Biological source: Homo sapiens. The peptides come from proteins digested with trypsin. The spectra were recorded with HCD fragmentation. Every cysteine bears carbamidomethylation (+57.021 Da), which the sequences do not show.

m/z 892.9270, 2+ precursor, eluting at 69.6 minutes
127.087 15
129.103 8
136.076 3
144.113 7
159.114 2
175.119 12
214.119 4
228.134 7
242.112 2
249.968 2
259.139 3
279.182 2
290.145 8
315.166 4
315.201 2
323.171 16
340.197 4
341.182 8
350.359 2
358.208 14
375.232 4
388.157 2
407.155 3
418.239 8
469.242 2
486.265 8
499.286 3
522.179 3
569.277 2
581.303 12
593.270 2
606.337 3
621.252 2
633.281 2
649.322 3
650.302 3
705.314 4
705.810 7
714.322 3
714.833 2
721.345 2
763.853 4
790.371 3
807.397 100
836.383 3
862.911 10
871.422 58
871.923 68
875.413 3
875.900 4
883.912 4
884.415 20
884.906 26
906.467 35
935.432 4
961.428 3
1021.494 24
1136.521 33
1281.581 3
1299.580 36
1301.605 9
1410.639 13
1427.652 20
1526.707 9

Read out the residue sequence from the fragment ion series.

The precursor's neutral mass is 1783.839 Da, given m/z 892.9270 and charge 2+.

Starting from water plus a proton (19.018), the y series reads from the C-terminus:
y1 175.119: +156.101 = R
y2 290.145: +115.026 = D
y3 418.239: +128.094 = K
y4 581.303: +163.064 = Y
y6 807.397: +226.094 = tentatively E + P, order unknown
y7 906.467: +99.070 = V
y8 1021.494: +115.027 = D
y9 1136.521: +115.027 = D
y10 1299.580: +163.059 = Y
y11 1427.652: +128.072 = Q
y12 1526.707: +99.055 = V
Final y -> MH+: 258.14 = unidentified residues

The b series is read from the N-terminus and starts from a proton (1.007):
b(n) 259.139: +258.132 = unidentified residues
b(n) 358.208: +99.069 = V
b(n) 486.265: +128.057 = Q
b(n) 649.322: +163.057 = Y

What the steps support is <gap 258.132>VQYDDV<gap 226.094>YKDR; they leave the rest open.

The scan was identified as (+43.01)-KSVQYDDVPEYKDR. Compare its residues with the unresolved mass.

258.132 = (+43.01)-KS (calculated 258.133)
226.094 = PE (calculated 226.095)
The whole peptide comes to 1783.838 Da, against 1783.839 measured.

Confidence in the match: 99%
Peak identities: 136.076 [Y immonium] | 144.113 [a1] | 175.119 [y1] | 228.134 [internal-VQ] | 242.112 [b2-NH3] | 259.139 [b2] | 290.145 [y2] | 315.166 [internal-SVQ] | 340.197 [b3-H2O] | 341.182 [b3-NH3] | 358.208 [b3] | 407.155 [internal-QYD] | 418.239 [y3] | 469.242 [b4-NH3] | 486.265 [b4] | 522.179 [internal-QYDD] | 581.303 [y4] | 633.281 [internal-PEYKD] | 649.322 [b5] | 650.302 [y10++] | 705.314 [y11-H2O++] | 705.810 [y11-NH3++] | 714.322 [y11++] | 763.853 [y12++] | 790.371 [y6-NH3] | 807.397 [y6] | 883.912 [precursor-H2O++] | 884.415 [precursor-NH3++] | 906.467 [y7] | 961.428 [b8-NH3] | 1021.494 [y8] | 1136.521 [y9] | 1281.581 [y10-H2O] | 1299.580 [y10] | 1427.652 [y11] | 1526.707 [y12]